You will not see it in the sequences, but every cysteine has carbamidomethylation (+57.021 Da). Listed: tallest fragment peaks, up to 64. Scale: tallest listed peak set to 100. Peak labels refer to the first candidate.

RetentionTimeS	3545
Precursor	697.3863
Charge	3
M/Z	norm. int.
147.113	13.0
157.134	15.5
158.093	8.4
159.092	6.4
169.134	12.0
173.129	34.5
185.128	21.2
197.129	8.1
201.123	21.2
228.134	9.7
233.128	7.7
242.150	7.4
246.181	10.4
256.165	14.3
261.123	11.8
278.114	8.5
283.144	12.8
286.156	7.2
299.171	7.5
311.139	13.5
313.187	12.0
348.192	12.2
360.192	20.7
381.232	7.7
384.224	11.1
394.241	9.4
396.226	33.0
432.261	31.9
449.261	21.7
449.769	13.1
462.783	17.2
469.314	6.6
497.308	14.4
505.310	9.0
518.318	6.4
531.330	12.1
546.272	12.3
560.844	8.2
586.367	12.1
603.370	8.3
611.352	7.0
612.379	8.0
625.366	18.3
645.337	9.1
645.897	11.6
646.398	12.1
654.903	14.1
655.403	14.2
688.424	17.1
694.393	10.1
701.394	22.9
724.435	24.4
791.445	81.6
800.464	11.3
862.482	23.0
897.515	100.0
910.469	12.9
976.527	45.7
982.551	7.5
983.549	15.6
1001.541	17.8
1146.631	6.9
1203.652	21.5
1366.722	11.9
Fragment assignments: {"y1": 147.113, "y2": 246.181, "y3": 432.261, "y4": 531.330, "y5": 694.393, "y6": 791.445, "y6 2+": 396.226, "y7": 862.482, "y8": 976.527, "y10": 1146.631, "y11": 1203.652, "y12": 1366.722, "b2": 185.128, "b3": 256.165, "b5": 384.224, "b6": 497.308, "b7": 625.366, "b8": 724.435, "b11": 1001.541, "a2": 157.134, "a6": 469.314, "internal-QV": 228.134, "internal-PY-CO": 233.128, "internal-LQ": 242.150, "internal-PY": 261.123, "internal-YGG": 278.114, "internal-VW": 286.156, "internal-GLQ": 299.171, "internal-AAGL": 313.187, "internal-PYV": 360.192, "internal-PYVW": 546.272, "internal-PYVWV": 645.337, "W immonium": 159.092}
ID: LAAAGLQVYGGINAPYVWVK (high)
Chemical formula: C100H152N24O25; Calculated mass: 2089.1360 Da; Precursor error: +0.5 ppm; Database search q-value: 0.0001; Protein: LL-diaminopimelate aminotransferase (dapL, Q55828); Species: Synechocystis sp.; Neutral mass: 2089.137 Da
Probable second peptide in the scan: TVFVSSSMGPSIPVDINALR [z=3] - b2 201.123, b3 348.192, y5 586.367, y6 701.394, y7 800.464, y8 897.515

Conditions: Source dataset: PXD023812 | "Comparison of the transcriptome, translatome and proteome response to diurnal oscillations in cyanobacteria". The sample was taken from Synechocystis sp. PCC 6803 substr. GT-I. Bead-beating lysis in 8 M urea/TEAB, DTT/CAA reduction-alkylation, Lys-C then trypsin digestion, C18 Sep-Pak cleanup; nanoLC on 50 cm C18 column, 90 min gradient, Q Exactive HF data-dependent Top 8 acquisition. Sample details: strain: PCC 6803 substrain GT-I; material: cells; medium: BG-11; setting: turbidostat photobioreactor, artificial day-night light regime, 7% CO2. The proteins underwent trypsin digestion. Setup: Q Exactive HF, HCD.